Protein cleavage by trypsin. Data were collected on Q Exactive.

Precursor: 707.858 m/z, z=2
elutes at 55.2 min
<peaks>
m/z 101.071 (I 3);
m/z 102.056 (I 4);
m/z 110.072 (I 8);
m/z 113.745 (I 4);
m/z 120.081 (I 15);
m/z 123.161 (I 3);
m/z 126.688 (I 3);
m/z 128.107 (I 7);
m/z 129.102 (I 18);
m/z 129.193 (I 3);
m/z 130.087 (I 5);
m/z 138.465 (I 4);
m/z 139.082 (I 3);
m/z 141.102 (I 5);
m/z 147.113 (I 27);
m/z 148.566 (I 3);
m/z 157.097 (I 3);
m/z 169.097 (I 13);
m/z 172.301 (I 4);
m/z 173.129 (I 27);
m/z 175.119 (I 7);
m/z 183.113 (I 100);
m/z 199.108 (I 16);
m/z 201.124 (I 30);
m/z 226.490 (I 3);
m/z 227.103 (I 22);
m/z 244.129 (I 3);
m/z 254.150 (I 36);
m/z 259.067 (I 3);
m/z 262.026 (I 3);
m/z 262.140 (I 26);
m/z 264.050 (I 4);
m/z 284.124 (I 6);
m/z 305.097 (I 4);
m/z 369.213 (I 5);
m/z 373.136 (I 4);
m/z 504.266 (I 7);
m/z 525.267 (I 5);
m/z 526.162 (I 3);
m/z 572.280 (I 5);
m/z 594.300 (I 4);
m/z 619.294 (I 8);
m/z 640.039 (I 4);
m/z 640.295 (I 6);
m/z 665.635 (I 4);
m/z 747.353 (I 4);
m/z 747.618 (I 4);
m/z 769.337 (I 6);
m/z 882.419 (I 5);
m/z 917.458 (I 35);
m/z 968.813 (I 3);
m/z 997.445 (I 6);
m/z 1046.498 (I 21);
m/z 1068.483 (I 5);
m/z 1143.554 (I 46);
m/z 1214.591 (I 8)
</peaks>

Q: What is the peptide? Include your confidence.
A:
  VTAPEGLQDEIDK, probability 99%

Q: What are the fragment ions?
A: 101.071 [immonium Q]; 102.056 [immonium E]; 129.102 [y1-H2O]; 130.087 [y1-NH3]; 141.102 [internal-AP-CO]; 147.113 [y1]; 169.097 [internal-AP]; 173.129 [a2]; 183.113 [b2-H2O]; 199.108 [internal-PE-CO]; 201.124 [b2]; 227.103 [internal-PE]; 244.129 [y2-H2O]; 254.150 [b3-H2O]; 262.140 [y2]; 284.124 [internal-PEG]; 369.213 [b4]; 373.136 [internal-QDE]; 504.266 [y4]; 525.267 [internal-PEGLQ]; 572.280 [y10^2]; 619.294 [y5]; 640.295 [internal-PEGLQD]; 747.353 [y6]; 917.458 [y8]; 1046.498 [y9]; 1143.554 [y10]; 1214.591 [y11]

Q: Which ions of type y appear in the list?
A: y1, y2, y4, y5, y6, y8, y9, y10 and y11.